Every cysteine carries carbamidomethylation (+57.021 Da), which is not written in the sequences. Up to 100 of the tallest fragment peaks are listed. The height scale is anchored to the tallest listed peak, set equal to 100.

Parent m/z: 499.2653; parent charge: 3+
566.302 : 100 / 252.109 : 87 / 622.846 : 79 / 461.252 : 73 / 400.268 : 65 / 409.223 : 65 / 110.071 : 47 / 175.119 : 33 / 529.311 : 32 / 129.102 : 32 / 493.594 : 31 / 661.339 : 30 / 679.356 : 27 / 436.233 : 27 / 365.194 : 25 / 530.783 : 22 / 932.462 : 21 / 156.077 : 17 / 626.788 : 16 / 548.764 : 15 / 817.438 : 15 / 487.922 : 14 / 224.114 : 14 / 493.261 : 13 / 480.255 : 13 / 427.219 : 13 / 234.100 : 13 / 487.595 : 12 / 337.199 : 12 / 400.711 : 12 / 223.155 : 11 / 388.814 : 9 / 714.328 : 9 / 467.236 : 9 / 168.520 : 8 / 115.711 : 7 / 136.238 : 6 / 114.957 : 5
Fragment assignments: [(110.071, "imm H"), (175.119, "y(1)"), (224.114, "a(3)"), (234.100, "b(3)-H2O"), (252.109, "b(3)"), (337.199, "a(4)"), (365.194, "b(4)"), (400.268, "y(3)"), (400.711, "y(6)-NH3^2+"), (409.223, "y(6)^2+"), (436.233, "b(5)"), (461.252, "y(11)^3+"), (493.261, "p-H2O^3+"), (493.594, "p-NH3^3+"), (529.311, "y(4)"), (530.783, "y(8)^2+"), (548.764, "b(10)^2+"), (566.302, "y(9)^2+"), (622.846, "y(10)^2+"), (661.339, "b(12)^2+"), (679.356, "b(7)"), (817.438, "y(6)"), (932.462, "y(7)")]
Peptide call: GGHIAKDCKEPKR (prob. 0.99)
Elemental formula: C62H106N22O19S
Theoretical neutral mass: 1494.7725 Da
Mass error: +1.0 ppm
Share of listed intensity explained: 82%
Backbone bonds with an ion: 9 of 12
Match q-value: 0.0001
Taxon: Homo sapiens
Observed mass: 1494.774 Da
Stretches of unproven order: C8-K9, P11-K12

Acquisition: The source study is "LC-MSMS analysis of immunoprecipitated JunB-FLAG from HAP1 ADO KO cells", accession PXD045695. Biological source: Homo sapiens. Proteins were digested with trypsin. The spectra come from Orbitrap Eclipse, and fragmentation was by HCD.